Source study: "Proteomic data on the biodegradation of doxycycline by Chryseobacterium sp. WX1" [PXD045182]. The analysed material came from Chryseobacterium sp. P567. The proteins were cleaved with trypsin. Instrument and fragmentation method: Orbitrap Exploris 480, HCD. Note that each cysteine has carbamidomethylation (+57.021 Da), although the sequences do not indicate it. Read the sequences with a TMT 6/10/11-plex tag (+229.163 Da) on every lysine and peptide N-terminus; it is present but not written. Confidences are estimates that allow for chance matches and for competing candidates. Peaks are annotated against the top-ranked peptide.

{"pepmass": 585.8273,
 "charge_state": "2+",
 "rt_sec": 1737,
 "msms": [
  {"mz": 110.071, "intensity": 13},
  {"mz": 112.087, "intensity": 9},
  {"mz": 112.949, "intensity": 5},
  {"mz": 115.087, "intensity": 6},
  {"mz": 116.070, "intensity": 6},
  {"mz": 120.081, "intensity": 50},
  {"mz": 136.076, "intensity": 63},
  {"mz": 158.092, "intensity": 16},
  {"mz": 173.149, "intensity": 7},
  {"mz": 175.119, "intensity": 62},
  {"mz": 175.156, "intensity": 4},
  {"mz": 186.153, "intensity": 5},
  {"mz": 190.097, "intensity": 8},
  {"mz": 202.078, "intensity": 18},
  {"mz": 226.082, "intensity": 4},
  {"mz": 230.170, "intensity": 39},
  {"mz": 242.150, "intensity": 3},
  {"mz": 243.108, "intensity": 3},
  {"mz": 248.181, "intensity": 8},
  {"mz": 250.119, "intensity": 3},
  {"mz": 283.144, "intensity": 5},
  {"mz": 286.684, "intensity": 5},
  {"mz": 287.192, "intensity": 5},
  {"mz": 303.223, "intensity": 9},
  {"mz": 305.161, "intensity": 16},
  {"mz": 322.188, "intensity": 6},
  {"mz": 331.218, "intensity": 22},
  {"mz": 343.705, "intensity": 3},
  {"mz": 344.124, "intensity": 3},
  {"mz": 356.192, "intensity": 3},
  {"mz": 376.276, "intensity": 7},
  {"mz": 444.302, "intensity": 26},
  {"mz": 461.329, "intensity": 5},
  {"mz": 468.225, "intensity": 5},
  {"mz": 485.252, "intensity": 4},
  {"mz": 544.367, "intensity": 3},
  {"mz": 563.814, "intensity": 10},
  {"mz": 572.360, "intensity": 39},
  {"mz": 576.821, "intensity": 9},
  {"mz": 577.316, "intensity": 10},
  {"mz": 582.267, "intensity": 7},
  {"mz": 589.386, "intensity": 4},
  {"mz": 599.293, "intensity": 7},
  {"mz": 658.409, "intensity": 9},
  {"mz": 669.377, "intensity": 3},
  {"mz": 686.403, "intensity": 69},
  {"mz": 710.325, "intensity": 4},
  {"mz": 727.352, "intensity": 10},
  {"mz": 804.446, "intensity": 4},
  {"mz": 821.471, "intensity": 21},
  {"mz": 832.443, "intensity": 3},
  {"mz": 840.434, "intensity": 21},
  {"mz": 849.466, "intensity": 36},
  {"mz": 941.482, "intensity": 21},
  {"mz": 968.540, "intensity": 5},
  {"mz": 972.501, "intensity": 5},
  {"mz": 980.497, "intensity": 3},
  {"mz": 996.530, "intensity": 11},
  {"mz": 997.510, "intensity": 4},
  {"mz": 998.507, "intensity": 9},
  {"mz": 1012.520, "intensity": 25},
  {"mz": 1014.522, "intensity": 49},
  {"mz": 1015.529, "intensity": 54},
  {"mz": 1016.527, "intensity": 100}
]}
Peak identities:
m/z 175.119: y1
m/z 322.188: y2
m/z 485.252: y3
m/z 599.293: y4
m/z 727.352: y5
m/z 840.434: y6
m/z 331.218: b1
m/z 444.302: b2
m/z 572.360: b3
m/z 686.403: b4
m/z 849.466: b5
m/z 996.530: b6
m/z 158.092: y1-NH3
m/z 305.161: y2-NH3
m/z 468.225: y3-NH3
m/z 582.267: y4-NH3
m/z 710.325: y5-NH3
m/z 669.377: b4-NH3
m/z 832.443: b5-NH3
m/z 303.223: a1
m/z 544.367: a3
m/z 658.409: a4
m/z 821.471: a5
m/z 968.540: a6
m/z 576.821: precursor-H2O^2
m/z 577.316: precursor-NH3^2
m/z 242.150: LQ internal
m/z 243.108: QN internal
m/z 356.192: LQN internal
m/z 112.087: immonium R-NH3
m/z 120.081: immonium F
m/z 136.076: immonium Y
m/z 230.170: whole tag
Suggested sequence: TLQNYFR
Est. probability: 99%
PTMs: only the fixed ones
Chemical formula: C51[13C]4H84N13[15N]O14
Calculated monoisotopic mass: 1169.6396 Da
Intensity explained: 60%
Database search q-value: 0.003
Observed mass: 1169.640 Da
Residues whose order the peaks leave open: none